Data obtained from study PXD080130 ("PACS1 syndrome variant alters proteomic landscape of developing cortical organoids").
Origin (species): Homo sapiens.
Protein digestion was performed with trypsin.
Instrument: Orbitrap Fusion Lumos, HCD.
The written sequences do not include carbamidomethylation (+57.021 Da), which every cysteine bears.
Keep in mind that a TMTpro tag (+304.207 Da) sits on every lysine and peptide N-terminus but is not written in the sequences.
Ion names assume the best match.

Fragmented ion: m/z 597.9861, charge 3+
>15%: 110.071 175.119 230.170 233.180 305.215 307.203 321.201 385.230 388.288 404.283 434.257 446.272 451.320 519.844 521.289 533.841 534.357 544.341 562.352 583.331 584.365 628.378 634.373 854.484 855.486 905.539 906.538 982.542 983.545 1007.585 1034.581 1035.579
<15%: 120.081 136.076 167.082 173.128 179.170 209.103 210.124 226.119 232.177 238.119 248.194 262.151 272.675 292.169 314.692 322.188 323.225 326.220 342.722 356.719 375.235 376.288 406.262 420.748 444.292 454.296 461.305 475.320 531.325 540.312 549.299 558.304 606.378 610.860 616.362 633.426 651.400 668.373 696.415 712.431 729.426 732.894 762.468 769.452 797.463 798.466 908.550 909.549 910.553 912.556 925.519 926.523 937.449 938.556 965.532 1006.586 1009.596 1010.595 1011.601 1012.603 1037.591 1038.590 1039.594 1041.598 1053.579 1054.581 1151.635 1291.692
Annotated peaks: 175.12 y1 +R; 262.15 y2 +S; 375.24 y3 +L; 446.27 y4 +A; 583.33 y5 +H; 292.17 y5 2+; 696.42 y6 +L; 797.46 y7 +T; 854.48 y8 +G; 925.52 y9 +A; 982.54 y10 +G; 1053.58 y11 +A; 404.28 b1 +V; 475.32 b2 +A; 544.34 b3-H3PO4; 712.43 b5-H3PO4; 769.45 b6-H3PO4; 376.29 a1; 226.12 int(PAG); 322.19 int(LHA); 110.07 immonium H; 305.22 cleaved tag; 926.52 y9 M+1
Shortlist:
#1 VAS(+79.97)PAGAGTLHALSR (confidence 99%)
Modified residues: phosphorylation on S3
Calculated mass: 1790.9365 Da
Explained intensity: 29%
Backbone bonds with an ion: 13 of 14
Protein's organism: Homo sapiens
Residues the ladder does not order: S3-P4